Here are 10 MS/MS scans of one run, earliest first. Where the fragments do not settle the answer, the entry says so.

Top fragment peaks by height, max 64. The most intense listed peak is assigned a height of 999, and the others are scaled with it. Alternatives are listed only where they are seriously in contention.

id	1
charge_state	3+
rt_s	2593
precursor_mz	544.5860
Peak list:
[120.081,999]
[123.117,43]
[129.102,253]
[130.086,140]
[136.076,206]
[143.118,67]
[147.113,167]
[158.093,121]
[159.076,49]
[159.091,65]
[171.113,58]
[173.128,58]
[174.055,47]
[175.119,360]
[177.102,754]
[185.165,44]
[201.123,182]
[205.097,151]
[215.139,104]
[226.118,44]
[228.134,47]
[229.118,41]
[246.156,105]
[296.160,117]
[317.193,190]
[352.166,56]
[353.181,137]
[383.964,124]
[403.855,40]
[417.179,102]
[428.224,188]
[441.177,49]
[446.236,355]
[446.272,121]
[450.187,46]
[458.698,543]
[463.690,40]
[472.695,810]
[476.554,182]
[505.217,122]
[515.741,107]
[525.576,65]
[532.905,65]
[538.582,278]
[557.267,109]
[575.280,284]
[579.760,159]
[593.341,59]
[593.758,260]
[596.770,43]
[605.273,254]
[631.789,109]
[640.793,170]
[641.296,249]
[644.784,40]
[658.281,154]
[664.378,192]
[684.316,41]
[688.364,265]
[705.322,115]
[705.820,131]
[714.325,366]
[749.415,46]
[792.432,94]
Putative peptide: GFFASIPGELEEAAR plus a calcium ion in place of two protons (+37.947 Da), site not determined
Confidence: 90%
Peaks accounted for: immonium F = 120.081; y1-NH3+ = 158.093; int AS = 159.076; int SI-CO = 173.128; y1+ = 175.119; a2+ = 177.102; int SI = 201.123; b2+ = 205.097; y2+ = 246.156; y3+ = 317.193; b3+ = 352.166; y4-H2O+ = 428.224; y4+ = 446.236; y13+++ = 476.554; y9++ = 505.217; y14+++ = 525.576; parent-H2O+++ = 538.582; y5-H2O+ = 557.267; y5+ = 575.280; y11++ = 605.273; y12-H2O++ = 631.789; y12++ = 640.793; y12++ M+1 = 641.296; y6+ = 688.364; y13-H2O++ = 705.322; y13-NH3++ = 705.820; y13++ = 714.325

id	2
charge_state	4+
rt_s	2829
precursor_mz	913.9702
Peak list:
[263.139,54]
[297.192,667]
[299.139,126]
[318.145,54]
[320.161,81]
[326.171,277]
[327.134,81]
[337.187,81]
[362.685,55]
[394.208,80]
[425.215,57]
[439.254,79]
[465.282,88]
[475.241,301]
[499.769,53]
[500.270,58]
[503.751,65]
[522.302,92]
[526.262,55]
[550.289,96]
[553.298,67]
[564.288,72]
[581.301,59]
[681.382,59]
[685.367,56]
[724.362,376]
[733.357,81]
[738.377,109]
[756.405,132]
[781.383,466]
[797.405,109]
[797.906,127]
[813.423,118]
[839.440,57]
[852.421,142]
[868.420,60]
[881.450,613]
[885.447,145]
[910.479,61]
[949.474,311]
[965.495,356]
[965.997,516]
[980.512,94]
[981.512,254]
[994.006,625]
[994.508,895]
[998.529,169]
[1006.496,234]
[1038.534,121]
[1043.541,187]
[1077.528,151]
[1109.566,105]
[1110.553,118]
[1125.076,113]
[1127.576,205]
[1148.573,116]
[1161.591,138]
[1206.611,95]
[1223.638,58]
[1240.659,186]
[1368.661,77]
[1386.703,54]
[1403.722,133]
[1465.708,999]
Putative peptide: no reliable match

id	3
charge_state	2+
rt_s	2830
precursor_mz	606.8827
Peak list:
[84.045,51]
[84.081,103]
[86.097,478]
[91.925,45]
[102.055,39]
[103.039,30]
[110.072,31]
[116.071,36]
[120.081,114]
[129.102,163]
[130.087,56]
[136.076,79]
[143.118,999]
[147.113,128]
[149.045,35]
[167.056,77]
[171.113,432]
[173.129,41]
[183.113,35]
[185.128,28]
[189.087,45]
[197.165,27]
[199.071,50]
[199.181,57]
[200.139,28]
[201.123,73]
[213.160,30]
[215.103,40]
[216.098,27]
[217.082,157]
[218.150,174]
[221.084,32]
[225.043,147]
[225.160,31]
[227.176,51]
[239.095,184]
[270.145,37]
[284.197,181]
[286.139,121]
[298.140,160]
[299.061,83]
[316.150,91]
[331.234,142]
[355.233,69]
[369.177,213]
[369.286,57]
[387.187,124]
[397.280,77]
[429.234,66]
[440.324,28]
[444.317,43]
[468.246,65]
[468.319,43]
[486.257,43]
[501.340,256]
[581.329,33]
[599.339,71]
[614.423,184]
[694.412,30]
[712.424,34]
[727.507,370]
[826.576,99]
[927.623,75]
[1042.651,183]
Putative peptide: AVN[Deamidated]TVLIGLLAK
Confidence: 99%
Peaks accounted for: immonium K-NH3 = 84.081; immonium L/I = 86.097; y1-H2O+ = 129.102; y1-NH3+ = 130.087; a2+ = 143.118; y1+ = 147.113; b2+ = 171.113; int LA = 185.128; int N[Deamidated]T-CO = 189.087; int N[Deamidated]T-H2O = 199.071; int LI-CO = 199.181; y2-H2O+ = 200.139; y2-NH3+ = 201.123; int VL = 213.160; int VN[Deamidated] = 215.103; int N[Deamidated]T = 217.082; y2+ = 218.150; int LI = 227.176; int LIG = 284.197; b3+ = 286.139; int VN[Deamidated]T-H2O = 298.140; int VN[Deamidated]T = 316.150; y3+ = 331.234; int GLLA = 355.233; b4-H2O+ = 369.177; b4+ = 387.187; int LIGL = 397.280; int N[Deamidated]TVL = 429.234; y4+ = 444.317; b5-H2O+ = 468.246; b5+ = 486.257; y5+ = 501.340; b6-H2O+ = 581.329; b6+ = 599.339; y6+ = 614.423; b7-H2O+ = 694.412; b7+ = 712.424; y7+ = 727.507; y8+ = 826.576; y9+ = 927.623; y10+ = 1042.651

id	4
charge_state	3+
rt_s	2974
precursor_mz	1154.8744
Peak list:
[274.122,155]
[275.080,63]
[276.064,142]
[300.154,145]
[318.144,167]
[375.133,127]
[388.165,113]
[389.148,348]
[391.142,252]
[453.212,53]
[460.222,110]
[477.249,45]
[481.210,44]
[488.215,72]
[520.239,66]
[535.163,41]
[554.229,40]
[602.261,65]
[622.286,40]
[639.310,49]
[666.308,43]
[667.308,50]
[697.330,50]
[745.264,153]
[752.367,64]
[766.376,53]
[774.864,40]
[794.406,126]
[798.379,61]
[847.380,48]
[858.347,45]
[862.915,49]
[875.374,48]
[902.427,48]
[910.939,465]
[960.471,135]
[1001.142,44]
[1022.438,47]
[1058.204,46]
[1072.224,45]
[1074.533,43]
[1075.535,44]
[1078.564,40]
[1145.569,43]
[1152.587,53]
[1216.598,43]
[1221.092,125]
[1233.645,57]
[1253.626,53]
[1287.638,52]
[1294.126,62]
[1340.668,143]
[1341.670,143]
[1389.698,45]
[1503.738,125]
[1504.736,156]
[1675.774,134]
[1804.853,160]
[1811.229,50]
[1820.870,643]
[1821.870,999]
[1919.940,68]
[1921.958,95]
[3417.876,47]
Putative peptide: LC[Carbamidomethyl]DVC[Carbamidomethyl]NLFGYGEIVPGYYSTGSTIKDEFQK selected as M+2
Confidence: 90%
Peaks accounted for: b2+ = 274.122; int C[Carbamidomethyl]N = 275.080; int C[Carbamidomethyl]D = 276.064; int GEI = 300.154; int PGY = 318.144; int C[Carbamidomethyl]DV = 375.133; int C[Carbamidomethyl]NL = 388.165; b3+ = 389.148; a4+ = 460.222; int PGYY = 481.210; b4+ = 488.215; int KDEF = 520.239; int C[Carbamidomethyl]DVC[Carbamidomethyl] = 535.163; y5+ = 666.308; y5+ M+1 = 667.308; b6-NH3+ = 745.264; y13++ = 752.367; y6+ = 794.406; a7+ = 847.380; b7-NH3+ = 858.347; b7+ = 875.374; y16-NH3++ = 902.427; y16++ = 910.939; y17++ = 960.471; b8+ = 1022.438; y10+ = 1152.587; y11+ = 1253.626; y12+ = 1340.668; y12+ M+1 = 1341.670; y13+ = 1503.738; y13+ M+1 = 1504.736; y16+ = 1820.870; y16+ M+1 = 1821.870; y17+ = 1919.940

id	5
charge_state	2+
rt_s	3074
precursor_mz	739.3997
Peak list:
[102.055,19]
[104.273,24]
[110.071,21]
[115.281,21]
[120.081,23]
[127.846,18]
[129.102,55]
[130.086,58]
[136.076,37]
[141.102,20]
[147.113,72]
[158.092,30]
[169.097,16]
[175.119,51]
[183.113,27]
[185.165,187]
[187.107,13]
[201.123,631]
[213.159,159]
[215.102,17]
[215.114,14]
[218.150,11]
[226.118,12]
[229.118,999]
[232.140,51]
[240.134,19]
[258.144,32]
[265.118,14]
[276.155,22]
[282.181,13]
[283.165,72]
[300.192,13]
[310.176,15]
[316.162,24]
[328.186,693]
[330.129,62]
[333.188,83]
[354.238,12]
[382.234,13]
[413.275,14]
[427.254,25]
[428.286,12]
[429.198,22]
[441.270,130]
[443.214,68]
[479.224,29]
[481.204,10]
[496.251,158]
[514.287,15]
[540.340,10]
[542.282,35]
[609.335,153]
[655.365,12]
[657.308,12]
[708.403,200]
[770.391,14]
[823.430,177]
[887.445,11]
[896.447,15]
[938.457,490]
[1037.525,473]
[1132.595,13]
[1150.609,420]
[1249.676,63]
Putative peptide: unassigned

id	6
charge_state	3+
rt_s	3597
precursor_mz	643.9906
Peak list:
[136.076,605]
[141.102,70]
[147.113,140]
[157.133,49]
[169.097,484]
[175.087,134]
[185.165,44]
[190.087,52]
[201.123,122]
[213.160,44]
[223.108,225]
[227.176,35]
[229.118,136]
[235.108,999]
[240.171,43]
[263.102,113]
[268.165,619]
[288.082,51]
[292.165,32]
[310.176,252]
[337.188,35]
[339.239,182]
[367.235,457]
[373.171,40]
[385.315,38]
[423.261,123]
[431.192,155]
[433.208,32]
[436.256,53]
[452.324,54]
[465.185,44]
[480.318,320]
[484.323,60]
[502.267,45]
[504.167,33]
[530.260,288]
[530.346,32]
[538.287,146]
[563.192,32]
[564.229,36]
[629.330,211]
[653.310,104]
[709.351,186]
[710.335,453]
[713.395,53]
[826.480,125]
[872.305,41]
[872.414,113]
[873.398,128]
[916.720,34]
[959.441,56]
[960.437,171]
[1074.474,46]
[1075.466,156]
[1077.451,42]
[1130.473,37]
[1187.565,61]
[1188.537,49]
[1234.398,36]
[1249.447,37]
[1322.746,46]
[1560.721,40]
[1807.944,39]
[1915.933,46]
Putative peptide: DFPAVVIIDSYGN[Deamidated]DLYK
Confidence: 99%
Peaks accounted for: immonium Y = 136.076; int PA-CO = 141.102; y1+ = 147.113; int PA = 169.097; int VI-CO = 185.165; int ID-CO = 201.123; int VI = 213.160; int II = 227.176; int ID = 229.118; a2+ = 235.108; b2+ = 263.102; int PAV = 268.165; int GN[Deamidated]D = 288.082; y2-H2O+ = 292.165; y2+ = 310.176; int PAVV = 367.235; y3+ = 423.261; b4+ = 431.192; int PAVVI = 480.318; a5+ = 502.267; b5+ = 530.260; y4+ = 538.287; b6+ = 629.330; y5+ = 653.310; y6+ = 710.335; y7+ = 873.398; y8+ = 960.437; y9+ = 1075.466; y10+ = 1188.537

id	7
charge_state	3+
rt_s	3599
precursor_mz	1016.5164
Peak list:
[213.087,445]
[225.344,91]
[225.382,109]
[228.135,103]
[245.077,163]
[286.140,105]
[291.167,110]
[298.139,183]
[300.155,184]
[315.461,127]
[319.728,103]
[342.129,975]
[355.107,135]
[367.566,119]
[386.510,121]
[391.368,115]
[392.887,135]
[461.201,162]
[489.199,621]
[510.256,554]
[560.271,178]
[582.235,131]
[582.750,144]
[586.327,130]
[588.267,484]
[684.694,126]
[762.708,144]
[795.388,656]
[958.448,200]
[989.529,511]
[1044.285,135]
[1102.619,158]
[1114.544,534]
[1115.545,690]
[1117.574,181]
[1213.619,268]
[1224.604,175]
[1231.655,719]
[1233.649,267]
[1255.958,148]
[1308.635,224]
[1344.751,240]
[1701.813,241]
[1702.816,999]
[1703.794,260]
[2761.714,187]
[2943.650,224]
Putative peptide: VDLKVDYVGIEIPDEFVVGYGLDYAEK selected as M+2
Confidence: 90%
Peaks accounted for: int GLD = 286.140; int GIE = 300.155; int PDE = 342.129; int PDEF = 489.199; y4+ = 510.256; int PDEFV = 588.267; y7+ = 795.388; y8+ = 958.448; b9+ = 989.529; b10+ = 1102.619; y10+ = 1114.544; y10+ M+1 = 1115.545; b20-NH3++ = 1117.574; y11+ = 1213.619; b11+ = 1231.655; b12+ = 1344.751; y15+ = 1701.813; y15+ M+1 = 1702.816

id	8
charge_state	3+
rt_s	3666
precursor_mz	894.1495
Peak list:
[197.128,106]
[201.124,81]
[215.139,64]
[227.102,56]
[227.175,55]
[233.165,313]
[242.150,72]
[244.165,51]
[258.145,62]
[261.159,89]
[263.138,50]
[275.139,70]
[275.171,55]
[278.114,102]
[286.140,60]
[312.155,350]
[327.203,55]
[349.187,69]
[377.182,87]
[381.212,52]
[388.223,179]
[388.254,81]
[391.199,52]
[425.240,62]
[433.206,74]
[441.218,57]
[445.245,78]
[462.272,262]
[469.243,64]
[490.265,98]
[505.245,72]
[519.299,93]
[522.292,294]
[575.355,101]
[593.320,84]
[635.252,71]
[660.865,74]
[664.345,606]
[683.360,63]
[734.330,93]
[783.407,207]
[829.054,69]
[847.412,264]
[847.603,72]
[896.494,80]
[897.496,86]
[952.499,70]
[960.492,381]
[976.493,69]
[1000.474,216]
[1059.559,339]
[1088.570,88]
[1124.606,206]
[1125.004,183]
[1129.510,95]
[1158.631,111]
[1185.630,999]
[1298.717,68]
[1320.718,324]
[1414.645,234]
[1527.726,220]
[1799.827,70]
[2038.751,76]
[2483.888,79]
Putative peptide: YYNHGVILVVSNPVDIITYMIQK selected as M+1
Confidence: 98%
Peaks accounted for: y2-NH3+ = 258.145; y2+ = 275.171; int PVD = 312.155; y3+ = 388.254; int PVDI = 425.240; y4+ = 519.299; b5+ = 635.252; y11++ = 660.865; b6+ = 734.330; y6+ = 783.407; b7+ = 847.412; y7+ = 896.494; y7+ M+1 = 897.496; b8+ = 960.492; b9+ = 1059.559; y9+ = 1124.606; b10+ = 1158.631; y11+ = 1320.718

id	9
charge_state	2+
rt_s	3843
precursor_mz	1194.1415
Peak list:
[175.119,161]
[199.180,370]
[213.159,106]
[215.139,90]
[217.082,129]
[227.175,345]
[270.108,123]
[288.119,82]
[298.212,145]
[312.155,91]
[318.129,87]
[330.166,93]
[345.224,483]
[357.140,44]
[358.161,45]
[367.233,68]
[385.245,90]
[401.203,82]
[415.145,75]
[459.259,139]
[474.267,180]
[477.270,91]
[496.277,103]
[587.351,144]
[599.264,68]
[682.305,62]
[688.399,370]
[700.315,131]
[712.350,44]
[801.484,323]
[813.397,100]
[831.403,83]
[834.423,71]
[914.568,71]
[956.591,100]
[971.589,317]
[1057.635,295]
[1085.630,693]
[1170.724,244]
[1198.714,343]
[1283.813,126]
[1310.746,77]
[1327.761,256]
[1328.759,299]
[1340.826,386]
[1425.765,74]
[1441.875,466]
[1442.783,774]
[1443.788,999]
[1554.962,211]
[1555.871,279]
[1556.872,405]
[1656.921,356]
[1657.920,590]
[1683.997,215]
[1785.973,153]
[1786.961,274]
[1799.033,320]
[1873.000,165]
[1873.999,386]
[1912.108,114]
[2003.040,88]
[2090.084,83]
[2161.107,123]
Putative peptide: LIASESETIDEINGLLTLEGLR selected as M+1
Confidence: 99%
Peaks accounted for: y1+ = 175.119; a2+ = 199.180; int TI = 215.139; int SE = 217.082; b2+ = 227.175; int ASE-H2O = 270.108; int ASE = 288.119; b3+ = 298.212; int TID-H2O = 312.155; int SET = 318.129; int TID = 330.166; y3+ = 345.224; int IDE = 358.161; b4-H2O+ = 367.233; b4+ = 385.245; int IASE = 401.203; y4+ = 474.267; b5-H2O+ = 496.277; y5+ = 587.351; y6+ = 688.399; b7-H2O+ = 712.350; y7+ = 801.484; b8-H2O+ = 813.397; b8+ = 831.403; y8+ = 914.568; y9+ = 971.589; y10+ = 1085.630; y11+ = 1198.714; y12+ = 1327.761; y12+ M+1 = 1328.759; y13-NH3+ = 1425.765; y13+ = 1442.783; y13+ M+1 = 1443.788; y14+ = 1555.871; y14+ M+1 = 1556.872; y15+ = 1656.921; y15+ M+1 = 1657.920; y16+ = 1785.973; y16+ M+1 = 1786.961; y17+ = 1873.000; y17+ M+1 = 1873.999

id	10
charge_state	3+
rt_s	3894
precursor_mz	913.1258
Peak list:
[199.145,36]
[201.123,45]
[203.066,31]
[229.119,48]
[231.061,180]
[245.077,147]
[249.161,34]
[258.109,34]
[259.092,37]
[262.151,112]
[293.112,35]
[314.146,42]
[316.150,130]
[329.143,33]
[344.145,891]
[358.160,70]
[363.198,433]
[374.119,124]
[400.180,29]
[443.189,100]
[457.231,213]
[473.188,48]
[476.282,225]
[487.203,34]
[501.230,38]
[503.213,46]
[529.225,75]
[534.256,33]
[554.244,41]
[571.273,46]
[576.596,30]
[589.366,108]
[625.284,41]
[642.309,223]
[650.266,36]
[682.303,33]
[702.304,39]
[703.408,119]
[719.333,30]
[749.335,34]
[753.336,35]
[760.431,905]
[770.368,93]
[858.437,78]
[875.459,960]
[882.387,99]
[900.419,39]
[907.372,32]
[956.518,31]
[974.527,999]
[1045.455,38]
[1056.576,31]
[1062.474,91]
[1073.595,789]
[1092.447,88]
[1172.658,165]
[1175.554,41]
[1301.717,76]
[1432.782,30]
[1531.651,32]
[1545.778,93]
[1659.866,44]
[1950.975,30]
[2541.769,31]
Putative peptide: DDLINAGAEYLDEEVIVDGNLITSR selected as M+3
Confidence: 40%
Alternatives: DDLINAGAEYLDEEVVIDGNLITSR selected as M+3 (prob. 35%)
Peaks accounted for, assuming the first: int DL-CO = 201.123; a2+ = 203.066; int DL = 229.119; b2+ = 231.061; int DE = 245.077; int GAE = 258.109; int EE = 259.092; y2+ = 262.151; int EY = 293.112; int NAGA = 314.146; a3+ = 316.150; int AGAE = 329.143; b3+ = 344.145; int LDE = 358.160; y3+ = 363.198; int DEE = 374.119; int DGNL = 400.180; b4+ = 457.231; int DEEV = 473.188; y4+ = 476.282; int LDEE = 487.203; b5-NH3+ = 554.244; b5+ = 571.273; y5+ = 589.366; b6-NH3+ = 625.284; b6+ = 642.309; b7-NH3+ = 682.303; y6+ = 703.408; b8-NH3+ = 753.336; y7+ = 760.431; b8+ = 770.368; y8-NH3+ = 858.437; y8+ = 875.459; b9-NH3+ = 882.387; y9-H2O+ = 956.518; y9+ = 974.527; b10-NH3+ = 1045.455; b10+ = 1062.474; b11+ = 1175.554; b14-NH3+ = 1531.651

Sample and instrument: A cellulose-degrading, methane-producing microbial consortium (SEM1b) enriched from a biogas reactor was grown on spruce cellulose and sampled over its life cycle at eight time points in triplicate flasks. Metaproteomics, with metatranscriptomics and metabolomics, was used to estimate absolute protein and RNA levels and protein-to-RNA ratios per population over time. Experimental condition: organism: SEM1b microbial consortium (Ruminiclostridium thermocellum, Coprothermobacter proteolyticus, Methanothermobacter thermautotrophicus and others); material: cells from culture; medium: spruce cellulose medium; time: 13 h. Proteolytic enzyme: trypsin. Spectra from Q Exactive, fragmentation method HCD.